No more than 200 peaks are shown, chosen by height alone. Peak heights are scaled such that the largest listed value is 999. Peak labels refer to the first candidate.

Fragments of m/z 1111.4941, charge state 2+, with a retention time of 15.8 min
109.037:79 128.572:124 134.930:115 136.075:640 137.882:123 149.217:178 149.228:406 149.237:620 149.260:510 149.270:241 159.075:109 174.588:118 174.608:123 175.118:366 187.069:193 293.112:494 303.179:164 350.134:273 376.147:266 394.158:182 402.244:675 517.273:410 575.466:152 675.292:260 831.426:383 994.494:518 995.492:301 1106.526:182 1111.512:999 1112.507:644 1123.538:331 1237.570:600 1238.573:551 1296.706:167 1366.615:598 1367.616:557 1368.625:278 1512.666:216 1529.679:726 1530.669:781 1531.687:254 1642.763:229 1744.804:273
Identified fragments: y1 +R 175.118; y2 +Q 303.179; y3 +V 402.244; y4 +D 517.273; y7 +TNV 831.426; y8 +Y 994.494; y9 +E 1123.538; y10 +N 1237.570; y11 +E 1366.615; y12 +Y 1529.679; y13 +L 1642.763; b2 +GE 187.069; b3 +Y 350.134; y9-17 1106.526; y12-17 1512.666; b6-18 675.292; a2 159.075; internal-EY 293.112; internal-YET-18 376.147; internal-YET 394.158; Y immonium 136.075; y8 13C 995.492; y10 13C 1238.573; y11 13C 1367.616; y11 13C2 1368.625; y12 13C 1530.669
Candidate: GEYETLYENEYTNVDVQR - confident
Modified residues: none; Chemical formula: C96H140N24O37; Calculated monoisotopic mass: 2220.9811 Da; Explained intensity: 67%; Bond coverage: 13 of 17; Taxon: Methanococcus maripaludis; Order taken from the database: G1-E2, E4-T5, T12-V14

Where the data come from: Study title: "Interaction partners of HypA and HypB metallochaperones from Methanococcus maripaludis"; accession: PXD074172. The origin of the sample is Methanococcus maripaludis. Strep-tagged bait proteins purified on Strep-Tactin resin; bait-containing fractions combined and processed (some as gel bands); LC-MS/MS on Orbitrap Fusion Lumos. Experimental condition: material: Strep-Tactin affinity-purified protein complexes. Peptides were generated by digestion with trypsin. Instrument of acquisition: Orbitrap Fusion Lumos.